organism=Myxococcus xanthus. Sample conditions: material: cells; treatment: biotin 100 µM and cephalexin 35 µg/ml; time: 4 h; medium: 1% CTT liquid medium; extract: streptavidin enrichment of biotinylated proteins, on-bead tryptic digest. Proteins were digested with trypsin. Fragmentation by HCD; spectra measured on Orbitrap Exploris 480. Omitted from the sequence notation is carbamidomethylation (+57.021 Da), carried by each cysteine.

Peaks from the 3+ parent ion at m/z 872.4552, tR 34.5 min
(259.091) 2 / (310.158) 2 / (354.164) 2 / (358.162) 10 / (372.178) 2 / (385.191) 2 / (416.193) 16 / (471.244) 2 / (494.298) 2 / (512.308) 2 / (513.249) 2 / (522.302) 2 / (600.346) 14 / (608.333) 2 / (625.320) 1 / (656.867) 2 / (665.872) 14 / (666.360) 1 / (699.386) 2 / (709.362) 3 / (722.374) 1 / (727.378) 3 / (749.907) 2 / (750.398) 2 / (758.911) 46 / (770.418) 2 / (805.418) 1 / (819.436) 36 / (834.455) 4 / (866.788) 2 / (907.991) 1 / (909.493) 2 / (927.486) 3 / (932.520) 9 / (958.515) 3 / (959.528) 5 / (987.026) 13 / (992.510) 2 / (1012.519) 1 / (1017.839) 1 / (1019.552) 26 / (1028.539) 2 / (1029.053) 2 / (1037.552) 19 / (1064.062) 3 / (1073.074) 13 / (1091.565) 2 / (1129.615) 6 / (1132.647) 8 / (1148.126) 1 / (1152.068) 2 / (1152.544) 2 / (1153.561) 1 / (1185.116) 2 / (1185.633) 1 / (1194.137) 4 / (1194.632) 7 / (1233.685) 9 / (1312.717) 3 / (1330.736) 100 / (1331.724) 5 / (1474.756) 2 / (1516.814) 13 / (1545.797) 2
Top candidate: VEELATGTFQEVILDRVDPAGVTR
Certainty: 90%
Mods: none | Formula: C114H187N31O39 | Precursor mass error: -6.3 ppm | Intensity explained: 24% | Backbone bonds with an ion: 10 of 23 | Source protein: oxoglutarate dehydrogenase (succinyl-transferring) (HNV28_35180, A0A7Y4IQK5) | Organism: Myxococcus xanthus | Observed mass: 2614.344 Da | Residues the ladder does not order: V1-E2, E11-D18, P19-R24
Peak annotations:
354.164	int EEL-18
358.162	b3
372.178	int EEL
471.244	b4
600.346	y6
625.320	b6-18
770.418	y14^2
834.455	y15^2
866.788	prec-17^3
907.991	y16^2
958.515	y17^2
987.026	y18^2
1028.539	y19-18^2
1037.552	y19^2
1064.062	y20-18^2
1073.074	y20^2
1129.615	y21^2
1185.116	y22-18^2
1185.633	y22-17^2
1194.137	y22^2
1194.632	y22^2+i